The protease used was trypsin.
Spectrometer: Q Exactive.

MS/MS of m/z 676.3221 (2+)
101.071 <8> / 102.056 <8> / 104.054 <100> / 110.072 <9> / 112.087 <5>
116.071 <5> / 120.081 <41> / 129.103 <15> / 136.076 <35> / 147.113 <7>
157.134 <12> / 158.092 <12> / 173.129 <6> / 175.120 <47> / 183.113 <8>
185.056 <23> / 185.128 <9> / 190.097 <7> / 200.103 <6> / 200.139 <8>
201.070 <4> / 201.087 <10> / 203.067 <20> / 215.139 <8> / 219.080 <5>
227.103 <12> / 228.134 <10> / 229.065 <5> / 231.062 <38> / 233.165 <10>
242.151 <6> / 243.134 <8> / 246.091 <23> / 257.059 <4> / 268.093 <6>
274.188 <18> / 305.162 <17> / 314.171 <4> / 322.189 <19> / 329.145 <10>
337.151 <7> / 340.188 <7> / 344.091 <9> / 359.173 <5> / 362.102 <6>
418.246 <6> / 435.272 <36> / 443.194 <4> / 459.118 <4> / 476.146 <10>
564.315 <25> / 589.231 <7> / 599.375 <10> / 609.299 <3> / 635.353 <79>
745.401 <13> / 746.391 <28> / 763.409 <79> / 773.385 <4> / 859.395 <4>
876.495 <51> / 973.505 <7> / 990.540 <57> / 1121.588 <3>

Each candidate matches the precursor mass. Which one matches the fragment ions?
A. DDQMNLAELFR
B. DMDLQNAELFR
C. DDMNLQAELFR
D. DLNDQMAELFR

DDMNLQAELFR, listed as C. Looking at matched b and y ions, we get 7 for A, 7 for B, 13 for C and 5 for D.

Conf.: 99%
Peak labels:
immonium Q 101.07
immonium E 102.06
immonium M 104.05
immonium R-NH3 112.09
immonium F 120.08
y(1)-NH3 158.09
y(1) 175.12
int. QA 200.10
int. NL-CO 200.14
int. AE 201.09
a(2) 203.07
int. EL-CO 215.14
int. NL 228.13
b(2) 231.06
int. LQ 242.15
int. EL 243.13
int. MN 246.09
y(2)-NH3 305.16
int. AEL 314.17
y(2) 322.19
int. QAE 329.15
b(3)-H2O 344.09
int. MNL 359.17
b(3) 362.10
y(3)-NH3 418.25
y(3) 435.27
b(4)-NH3 459.12
b(4) 476.15
y(4) 564.32
b(5) 589.23
y(5) 635.35
y(6)-H2O 745.40
y(6)-NH3 746.39
y(6) 763.41
y(7) 876.50
y(8)-NH3 973.51
y(8) 990.54
y(9) 1121.59